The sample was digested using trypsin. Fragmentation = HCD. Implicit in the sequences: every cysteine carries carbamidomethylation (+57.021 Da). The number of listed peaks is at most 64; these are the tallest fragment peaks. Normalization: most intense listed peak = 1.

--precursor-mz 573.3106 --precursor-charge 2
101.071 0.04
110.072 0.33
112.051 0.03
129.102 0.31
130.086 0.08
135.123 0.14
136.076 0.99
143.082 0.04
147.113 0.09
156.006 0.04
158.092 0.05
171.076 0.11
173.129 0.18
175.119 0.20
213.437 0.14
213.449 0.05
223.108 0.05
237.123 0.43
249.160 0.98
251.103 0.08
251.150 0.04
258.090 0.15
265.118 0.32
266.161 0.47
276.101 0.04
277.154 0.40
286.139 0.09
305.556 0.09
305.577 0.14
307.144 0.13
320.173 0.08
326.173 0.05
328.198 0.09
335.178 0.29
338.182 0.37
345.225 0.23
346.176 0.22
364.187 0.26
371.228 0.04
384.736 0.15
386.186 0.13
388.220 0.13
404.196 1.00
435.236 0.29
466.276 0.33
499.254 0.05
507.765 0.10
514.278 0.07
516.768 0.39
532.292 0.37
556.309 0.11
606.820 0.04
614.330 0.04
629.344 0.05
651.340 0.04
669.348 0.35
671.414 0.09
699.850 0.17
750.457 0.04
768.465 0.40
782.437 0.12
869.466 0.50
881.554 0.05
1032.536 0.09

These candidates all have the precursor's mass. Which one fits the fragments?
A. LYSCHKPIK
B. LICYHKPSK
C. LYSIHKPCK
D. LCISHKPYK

Chosen: C (LYSIHKPCK). Matched fragment ions of the b and y series: 8 for A, 3 for B, 14 for C and 3 for D.

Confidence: high, 99%
Fragment assignments: 110.072 is imm H, 129.102 is y1-H2O, 130.086 is y1-NH3, 136.076 is imm Y, 147.113 is y1, 223.108 is internal-YS-CO, 249.160 is a2, 251.103 is internal-YS, 251.150 is internal-IH, 258.090 is internal-PC, 266.161 is internal-HK, 277.154 is b2, 307.144 is y2, 320.173 is internal-SIH-H2O, 335.178 is y5(2+), 338.182 is internal-SIH, 346.176 is b3-H2O, 364.187 is b3, 386.186 is y3-H2O, 404.196 is y3, 435.236 is y7(2+), 466.276 is internal-SIHK, 507.765 is y8-H2O(2+), 514.278 is y4-H2O, 516.768 is y8(2+), 532.292 is y4, 614.330 is b5, 669.348 is y5, 782.437 is y6, 869.466 is y7, 1032.536 is y8